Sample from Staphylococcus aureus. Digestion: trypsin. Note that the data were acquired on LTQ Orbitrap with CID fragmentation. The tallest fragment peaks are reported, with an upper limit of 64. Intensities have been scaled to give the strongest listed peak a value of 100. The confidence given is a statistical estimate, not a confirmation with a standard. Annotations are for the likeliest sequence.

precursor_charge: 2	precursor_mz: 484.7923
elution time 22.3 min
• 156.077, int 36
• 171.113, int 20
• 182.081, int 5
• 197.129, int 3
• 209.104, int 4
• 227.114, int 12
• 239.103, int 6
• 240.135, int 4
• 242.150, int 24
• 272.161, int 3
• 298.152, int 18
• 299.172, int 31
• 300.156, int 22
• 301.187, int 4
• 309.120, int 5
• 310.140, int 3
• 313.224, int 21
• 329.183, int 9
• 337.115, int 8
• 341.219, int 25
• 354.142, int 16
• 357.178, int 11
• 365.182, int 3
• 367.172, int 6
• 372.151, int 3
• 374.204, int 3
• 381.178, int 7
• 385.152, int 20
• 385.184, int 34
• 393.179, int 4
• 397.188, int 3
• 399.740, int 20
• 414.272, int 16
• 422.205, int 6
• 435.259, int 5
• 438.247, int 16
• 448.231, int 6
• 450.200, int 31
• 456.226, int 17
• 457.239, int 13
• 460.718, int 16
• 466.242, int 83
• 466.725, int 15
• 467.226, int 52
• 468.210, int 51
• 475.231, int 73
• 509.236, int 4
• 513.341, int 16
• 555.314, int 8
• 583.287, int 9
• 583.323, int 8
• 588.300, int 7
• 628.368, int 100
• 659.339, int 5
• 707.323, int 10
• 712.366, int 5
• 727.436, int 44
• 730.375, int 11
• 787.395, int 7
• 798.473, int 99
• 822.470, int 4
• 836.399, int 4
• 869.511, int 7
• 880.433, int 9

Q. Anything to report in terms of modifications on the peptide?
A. No, there is none to report.

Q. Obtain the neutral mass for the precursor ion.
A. It comes to 967.570 Da, via (m/z − 1.00728) × 2.

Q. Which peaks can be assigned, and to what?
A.
628.37: y6
798.47: y8
727.44: y7
341.22: b4
242.15: b3
313.22: a4
171.11: b2
399.74: y8^2
414.27: y4
513.34: y5
357.18: int. AAVD
555.31: b6
869.51: y9
435.26: y9^2
822.47: b9

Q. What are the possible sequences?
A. VAAVDVPVAK (very strong)

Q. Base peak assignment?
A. That peak, m/z 628.368, is y6: the last 6 residues (DVPVAK), charge 1+.

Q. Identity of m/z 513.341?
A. The identity of the m/z 513.341 peak is y5: the last 5 residues (VPVAK), charge 1+.

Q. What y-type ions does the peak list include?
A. y4, y5, y6, y7, y8 and y9.